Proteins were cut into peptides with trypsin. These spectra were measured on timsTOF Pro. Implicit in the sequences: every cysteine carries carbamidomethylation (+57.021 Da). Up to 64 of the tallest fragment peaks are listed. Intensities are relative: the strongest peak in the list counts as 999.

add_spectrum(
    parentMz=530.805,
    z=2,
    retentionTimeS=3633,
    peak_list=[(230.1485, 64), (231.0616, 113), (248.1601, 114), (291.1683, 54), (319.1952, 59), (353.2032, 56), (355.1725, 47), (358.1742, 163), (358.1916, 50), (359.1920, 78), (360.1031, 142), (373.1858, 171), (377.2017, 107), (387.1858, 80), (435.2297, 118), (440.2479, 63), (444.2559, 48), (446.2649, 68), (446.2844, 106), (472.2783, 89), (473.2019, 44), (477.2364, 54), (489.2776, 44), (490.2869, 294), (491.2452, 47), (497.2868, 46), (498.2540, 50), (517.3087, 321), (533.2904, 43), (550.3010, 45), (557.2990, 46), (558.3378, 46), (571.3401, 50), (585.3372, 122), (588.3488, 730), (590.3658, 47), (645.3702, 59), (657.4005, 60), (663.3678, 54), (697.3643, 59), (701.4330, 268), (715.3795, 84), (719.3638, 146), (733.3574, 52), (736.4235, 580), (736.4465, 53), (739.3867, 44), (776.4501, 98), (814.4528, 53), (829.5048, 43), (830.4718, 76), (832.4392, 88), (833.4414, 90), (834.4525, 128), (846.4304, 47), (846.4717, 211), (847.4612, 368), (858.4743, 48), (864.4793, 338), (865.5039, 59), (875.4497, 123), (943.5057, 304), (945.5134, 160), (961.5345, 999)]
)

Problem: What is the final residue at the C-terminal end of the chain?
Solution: Lysine, symbol K.

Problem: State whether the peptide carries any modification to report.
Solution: No reportable modification.

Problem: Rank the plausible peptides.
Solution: VPQFVIETK [confident, 99%]

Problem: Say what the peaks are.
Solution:
y2 248.1601
y3 377.2017
y4 490.2869
y6 736.4235
y7 864.4793
y8 961.5345
y2-H2O 230.1485
y3-H2O 359.1920
y4-H2O 472.2783
y5-H2O 571.3401
y7-H2O 846.4717
y7-NH3 847.4612
internal PQF 373.1858
internal PQFVI 585.3372
Probable second peptide in the scan: DDELAALASR/2 at m/z 530.77, with b2 231.0616, b3 360.1031, y5 517.3087, y6 588.3488, y7 701.4330, y8 830.4718